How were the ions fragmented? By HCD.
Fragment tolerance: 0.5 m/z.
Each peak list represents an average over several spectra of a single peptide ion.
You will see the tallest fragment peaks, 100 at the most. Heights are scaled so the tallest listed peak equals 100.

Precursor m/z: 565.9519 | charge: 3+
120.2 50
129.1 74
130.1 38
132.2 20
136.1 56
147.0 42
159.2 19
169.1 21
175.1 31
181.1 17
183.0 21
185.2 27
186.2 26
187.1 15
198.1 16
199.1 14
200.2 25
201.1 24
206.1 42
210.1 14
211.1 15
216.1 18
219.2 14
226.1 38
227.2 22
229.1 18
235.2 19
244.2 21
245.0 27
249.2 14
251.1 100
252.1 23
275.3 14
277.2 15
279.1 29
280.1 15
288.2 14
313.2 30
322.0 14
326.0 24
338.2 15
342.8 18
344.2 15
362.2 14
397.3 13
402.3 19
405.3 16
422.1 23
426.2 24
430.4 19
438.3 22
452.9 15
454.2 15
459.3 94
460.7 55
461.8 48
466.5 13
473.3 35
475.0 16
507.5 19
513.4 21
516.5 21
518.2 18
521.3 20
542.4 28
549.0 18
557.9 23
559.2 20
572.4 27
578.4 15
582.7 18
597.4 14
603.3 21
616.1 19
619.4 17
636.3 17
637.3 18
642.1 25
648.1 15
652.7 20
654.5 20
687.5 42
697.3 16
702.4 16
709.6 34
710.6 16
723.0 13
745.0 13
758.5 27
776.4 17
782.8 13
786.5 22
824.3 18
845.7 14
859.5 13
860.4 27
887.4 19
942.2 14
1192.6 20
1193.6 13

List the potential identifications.
MFPQGFETADLPSKK
Posterior probability: 0.99

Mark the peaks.
| m/z | ion |
|---|---|
| 147.0 | y1 |
| 275.3 | y2 |
| 362.2 | y3 |
| 459.3 | y4 |
| 572.4 | y5 |
| 687.5 | y6 |
| 758.5 | y7 |
| 859.5 | y8 |
| 430.4 | y8++ |
| 1192.6 | y11 |
| 709.6 | y13++ |
| 473.3 | y13+++ |
| 279.1 | b2 |
| 619.4 | b11++ |
| 129.1 | y1-H2O |
| 460.7 | b8-H2O++ |
| 251.1 | a2 |
| 344.2 | y3-H2O or y6++ |
| 120.2 | F immonium |
| 1193.6 | y11 isotope |

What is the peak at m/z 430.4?
m/z 430.4: y8++, the last 8 residues (TADLPSKK), charge 2+.

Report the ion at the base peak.
The ion a2 gives the peak at m/z 251.1; it corresponds to the first 2 residues (MF), charge 1+, minus CO.

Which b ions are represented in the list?
b2 and b11.